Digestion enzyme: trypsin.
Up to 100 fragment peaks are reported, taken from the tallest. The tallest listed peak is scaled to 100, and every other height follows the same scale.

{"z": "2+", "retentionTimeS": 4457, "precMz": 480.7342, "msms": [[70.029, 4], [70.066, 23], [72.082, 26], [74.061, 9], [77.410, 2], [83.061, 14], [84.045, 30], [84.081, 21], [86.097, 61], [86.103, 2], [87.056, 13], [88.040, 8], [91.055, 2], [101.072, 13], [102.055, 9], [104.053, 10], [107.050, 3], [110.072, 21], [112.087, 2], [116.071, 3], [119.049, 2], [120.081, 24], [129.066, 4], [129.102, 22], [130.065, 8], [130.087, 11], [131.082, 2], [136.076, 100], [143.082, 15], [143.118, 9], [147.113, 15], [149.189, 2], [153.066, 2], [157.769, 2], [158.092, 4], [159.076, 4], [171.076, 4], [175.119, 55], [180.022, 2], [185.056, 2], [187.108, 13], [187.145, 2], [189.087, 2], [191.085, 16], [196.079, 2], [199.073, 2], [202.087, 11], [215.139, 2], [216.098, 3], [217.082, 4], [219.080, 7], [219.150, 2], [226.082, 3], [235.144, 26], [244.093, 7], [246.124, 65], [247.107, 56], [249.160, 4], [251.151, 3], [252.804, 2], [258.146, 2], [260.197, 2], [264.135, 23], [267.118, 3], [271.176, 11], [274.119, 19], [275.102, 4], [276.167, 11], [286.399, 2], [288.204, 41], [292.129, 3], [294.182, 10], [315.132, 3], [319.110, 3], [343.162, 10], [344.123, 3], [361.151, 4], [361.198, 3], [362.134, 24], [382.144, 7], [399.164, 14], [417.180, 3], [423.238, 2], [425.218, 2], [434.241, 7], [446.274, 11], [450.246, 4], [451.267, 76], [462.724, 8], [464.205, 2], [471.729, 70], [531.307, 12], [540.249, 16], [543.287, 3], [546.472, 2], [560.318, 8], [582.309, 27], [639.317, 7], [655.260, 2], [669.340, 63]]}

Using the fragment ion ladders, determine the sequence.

Precursor at m/z 480.7342 and 2+, hence neutral mass 959.454 Da.

y ions read from the C-terminal end; the starting point is water plus a proton (19.018):
y1 175.119: +156.101 = R
y2 288.204: +113.085 = L/I
y3 451.267: +163.063 = Y
y4 582.309: +131.042 = M
y5 669.340: +87.031 = S
Delta (MH+ - last y): 291.12 = tentatively Q + Y, order unknown

Together the steps give (291.12 Da)SMYLR, with each open stretch written as its mass. Any L could be I.

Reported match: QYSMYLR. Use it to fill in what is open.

291.12 = QY (calculated 291.122)
Whole peptide: calculated 959.453 Da, measured 959.454.

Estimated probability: 99%
Fragment annotation: 84.045 (imm(Q-NH3)), 86.097 (imm(L/I)), 101.072 (a1), 104.053 (imm(M)), 112.087 (imm(R-NH3)), 136.076 (imm(Y)), 158.092 (y1-NH3), 175.119 (y1), 191.085 (int. SM-CO), 219.080 (int. SM), 264.135 (a2), 271.176 (y2-NH3), 274.119 (b2-H2O), 275.102 (b2-NH3), 288.204 (y2), 292.129 (b2), 361.151 (b3-H2O), 362.134 (b3-NH3), 382.144 (int. YSM), 434.241 (y3-NH3), 451.267 (y3), 471.729 (p-H2O²⁺), 582.309 (y4), 655.260 (b5-H2O), 669.340 (y5)